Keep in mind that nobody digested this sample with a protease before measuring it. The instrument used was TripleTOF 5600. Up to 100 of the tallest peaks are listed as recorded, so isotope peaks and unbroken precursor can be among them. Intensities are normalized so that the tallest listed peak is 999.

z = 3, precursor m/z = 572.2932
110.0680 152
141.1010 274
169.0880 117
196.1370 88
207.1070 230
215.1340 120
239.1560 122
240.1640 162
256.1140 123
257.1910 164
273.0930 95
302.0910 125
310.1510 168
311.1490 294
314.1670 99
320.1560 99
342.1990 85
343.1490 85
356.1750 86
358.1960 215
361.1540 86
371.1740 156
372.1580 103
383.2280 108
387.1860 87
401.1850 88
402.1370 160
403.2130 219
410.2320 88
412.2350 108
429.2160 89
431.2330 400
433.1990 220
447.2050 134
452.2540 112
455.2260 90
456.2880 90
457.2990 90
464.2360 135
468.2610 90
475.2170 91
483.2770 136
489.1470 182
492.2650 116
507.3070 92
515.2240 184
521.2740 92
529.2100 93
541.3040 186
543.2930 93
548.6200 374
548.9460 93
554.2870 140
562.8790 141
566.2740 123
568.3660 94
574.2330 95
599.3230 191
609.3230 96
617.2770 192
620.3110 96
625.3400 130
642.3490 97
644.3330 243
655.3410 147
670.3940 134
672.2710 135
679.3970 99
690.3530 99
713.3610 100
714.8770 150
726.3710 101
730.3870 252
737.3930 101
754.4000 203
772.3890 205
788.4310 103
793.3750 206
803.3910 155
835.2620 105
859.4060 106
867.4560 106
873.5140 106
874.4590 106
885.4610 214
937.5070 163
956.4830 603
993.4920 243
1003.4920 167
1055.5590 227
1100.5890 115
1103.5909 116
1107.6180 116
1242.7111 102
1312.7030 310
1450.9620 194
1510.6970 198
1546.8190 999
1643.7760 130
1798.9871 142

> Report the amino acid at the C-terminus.
Histidine (H).

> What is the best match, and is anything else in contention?
#1 APSFGSLVALKELDMH (0.90)

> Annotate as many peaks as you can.
141.1010 = a2 | 402.1370 = y3 | 403.2130 = b4 | 515.2240 = y4 | 548.6200 = y15+++ | 548.9460 = y15+++ 13C | 566.2740 = precursor-H2O+++ | 642.3490 = b7-H2O | 714.8770 = b14++ | 730.3870 = y13++ | 772.3890 = y6 | 867.4560 = y7-H2O | 885.4610 = y7 | 956.4830 = y8 | 1055.5590 = y9 | 1312.7030 = y12 | 1546.8190 = y14